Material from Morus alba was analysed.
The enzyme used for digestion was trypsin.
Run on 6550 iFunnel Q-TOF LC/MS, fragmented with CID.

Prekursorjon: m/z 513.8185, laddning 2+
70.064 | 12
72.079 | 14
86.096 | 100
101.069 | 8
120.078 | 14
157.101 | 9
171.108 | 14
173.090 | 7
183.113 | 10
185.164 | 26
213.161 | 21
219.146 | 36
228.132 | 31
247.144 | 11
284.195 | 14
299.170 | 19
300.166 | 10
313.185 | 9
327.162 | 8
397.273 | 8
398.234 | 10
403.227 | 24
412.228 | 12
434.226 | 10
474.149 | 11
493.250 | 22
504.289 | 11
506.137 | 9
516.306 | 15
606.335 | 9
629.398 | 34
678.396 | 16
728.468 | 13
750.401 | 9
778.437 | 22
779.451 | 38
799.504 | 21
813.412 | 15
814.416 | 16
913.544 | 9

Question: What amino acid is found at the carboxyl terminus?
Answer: Arginine, R.

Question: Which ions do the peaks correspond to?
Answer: 403.227 y3 +VER, 516.306 y4 +L, 629.398 y5 +L, 728.468 y6 +V, 799.504 y7 +A, 913.544 y8 +N, 228.132 b2 +LN, 299.170 b3 +A, 398.234 b4 +V, 284.195 AVL internal, 72.079 Imm-V, 86.096 Imm-L/I

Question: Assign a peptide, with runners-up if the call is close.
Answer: LNAVLLVER, probability 99%

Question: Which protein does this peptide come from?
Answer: Glycosyltransferase (L484_018527, W9S3Q8, Morus notabilis), residues 402 to 410.